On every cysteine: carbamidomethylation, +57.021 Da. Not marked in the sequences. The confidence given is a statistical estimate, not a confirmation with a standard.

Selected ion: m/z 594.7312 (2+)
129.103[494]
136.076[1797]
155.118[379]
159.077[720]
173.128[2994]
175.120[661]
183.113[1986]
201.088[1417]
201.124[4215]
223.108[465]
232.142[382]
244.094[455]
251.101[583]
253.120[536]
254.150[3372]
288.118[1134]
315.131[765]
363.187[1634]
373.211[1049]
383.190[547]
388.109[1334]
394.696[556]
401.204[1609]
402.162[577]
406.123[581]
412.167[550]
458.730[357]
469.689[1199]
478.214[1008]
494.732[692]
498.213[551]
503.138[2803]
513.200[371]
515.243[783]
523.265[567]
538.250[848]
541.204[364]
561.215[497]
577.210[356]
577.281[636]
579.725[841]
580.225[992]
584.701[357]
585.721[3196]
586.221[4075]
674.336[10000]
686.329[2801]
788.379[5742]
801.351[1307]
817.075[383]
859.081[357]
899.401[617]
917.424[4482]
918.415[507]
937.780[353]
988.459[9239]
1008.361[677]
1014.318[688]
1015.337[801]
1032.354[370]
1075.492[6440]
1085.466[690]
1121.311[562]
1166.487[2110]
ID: YSDDYYQGR with a sodium ion in place of a proton (+21.982 Da); the site is not settled
Estimated confidence: fairly high, 90%
Fragment annotation:
- p-17^2, 586.221
- p-18^2, 585.721
- b4, 503.138
- y5, 686.329
- imm. Y, 136.076
- b3, 388.109
- y6, 801.351
- y7^2, 469.689
- y8-17, 1008.361
- y1, 175.120
- b2, 251.101
- y4, 523.265
- a2, 223.108
- y2, 232.142
- y8^2, 513.200

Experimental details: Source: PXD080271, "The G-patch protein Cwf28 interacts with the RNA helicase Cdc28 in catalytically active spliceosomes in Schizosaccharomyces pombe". Species sampled: Schizosaccharomyces pombe. For digestion, trypsin was used. Fragment spectra were generated by HCD and measured on LTQ Orbitrap Elite.